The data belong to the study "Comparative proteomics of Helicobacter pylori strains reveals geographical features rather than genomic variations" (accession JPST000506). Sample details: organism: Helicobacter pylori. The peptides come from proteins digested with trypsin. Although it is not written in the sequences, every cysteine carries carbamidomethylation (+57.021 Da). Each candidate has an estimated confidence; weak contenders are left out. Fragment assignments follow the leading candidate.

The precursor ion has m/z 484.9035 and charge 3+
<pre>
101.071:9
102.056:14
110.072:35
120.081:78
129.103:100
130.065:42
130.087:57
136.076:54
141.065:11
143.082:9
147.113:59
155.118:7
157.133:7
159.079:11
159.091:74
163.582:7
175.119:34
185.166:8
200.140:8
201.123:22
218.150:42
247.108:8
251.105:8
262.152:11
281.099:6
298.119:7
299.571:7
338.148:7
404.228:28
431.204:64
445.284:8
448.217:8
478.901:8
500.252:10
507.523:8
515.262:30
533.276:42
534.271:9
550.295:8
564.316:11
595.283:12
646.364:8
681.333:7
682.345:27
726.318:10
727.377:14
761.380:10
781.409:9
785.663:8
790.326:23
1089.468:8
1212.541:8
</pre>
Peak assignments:
m/z 147.113: y(1)
m/z 218.150: y(2)
m/z 404.228: y(3)
m/z 533.276: y(4)
m/z 646.364: y(5)
m/z 761.380: y(6)
m/z 129.103: y(1)-18
m/z 130.087: y(1)-17
m/z 200.140: y(2)-18
m/z 201.123: y(2)-17
m/z 515.262: y(4)-18
m/z 431.204: b(3)-17
m/z 338.148: b(5)-17^2+
m/z 790.326: b(6)-17
m/z 101.071: a(1)
m/z 478.901: precursor-18^3+
m/z 500.252: int(IEWA)
m/z 102.056: E immonium
m/z 136.076: Y immonium
m/z 159.091: W immonium
Best hit: QYRPM[Oxidation]DIEWAK [0.99]
PTMs: oxidation on M5 | Molecular formula: C65H97N17O19S | Calculated monoisotopic mass: 1451.6867 Da | Error: +1.3 ppm | Share of listed intensity explained: 60% | Cleavages seen: 6 of 10 | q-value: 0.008